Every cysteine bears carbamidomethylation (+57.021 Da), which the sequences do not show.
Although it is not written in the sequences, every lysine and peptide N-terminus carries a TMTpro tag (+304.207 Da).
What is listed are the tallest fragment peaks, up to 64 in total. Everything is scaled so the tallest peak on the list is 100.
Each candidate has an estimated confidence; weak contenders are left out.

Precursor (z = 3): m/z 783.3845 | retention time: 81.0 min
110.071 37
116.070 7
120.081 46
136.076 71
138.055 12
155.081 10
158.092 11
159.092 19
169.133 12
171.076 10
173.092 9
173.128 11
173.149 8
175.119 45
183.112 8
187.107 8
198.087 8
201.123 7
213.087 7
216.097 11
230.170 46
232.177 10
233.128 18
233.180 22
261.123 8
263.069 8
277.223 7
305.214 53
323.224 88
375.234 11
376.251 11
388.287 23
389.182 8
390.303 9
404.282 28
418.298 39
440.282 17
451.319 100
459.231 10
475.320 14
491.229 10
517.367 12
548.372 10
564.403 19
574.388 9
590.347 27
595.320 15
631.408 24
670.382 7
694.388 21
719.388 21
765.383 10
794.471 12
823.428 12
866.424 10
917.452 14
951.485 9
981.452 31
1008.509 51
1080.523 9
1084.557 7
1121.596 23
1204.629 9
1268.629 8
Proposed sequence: VADEM[Oxidation]DVM[Oxidation]LGQEVGYSIR - near certain
Modifications: oxidation on M5 and oxidation on M8; Elemental formula: C93[13C]7H163N23[15N]2O35S2; Calculated monoisotopic mass: 2347.1360 Da; Bond coverage: 15 of 17; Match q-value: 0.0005; Protein: ATP-dependent RNA helicase DHX15 (DHX15, O43143); Taxon: Homo sapiens; Measured neutral mass: 2347.132 Da
Marked peaks: 136.076 is imm(Y), 158.092 is y1-NH3, 175.119 is y1, 305.214 is tag ion, 375.234 is y3, 404.282 is b1, 475.320 is b2, 590.347 is b3, 595.320 is y5, 694.388 is y6, 719.388 is b4, 823.428 is y7, 866.424 is b5, 917.452 is b6-CH4SO, 951.485 is y8, 981.452 is b6, 1008.509 is y9, 1080.523 is b7, 1121.596 is y10, 1204.629 is y11-CH4SO, 1268.629 is y11

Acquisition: Species sampled: Homo sapiens. The peptides result from digestion with trypsin. Acquisition: HCD on Orbitrap Exploris 480.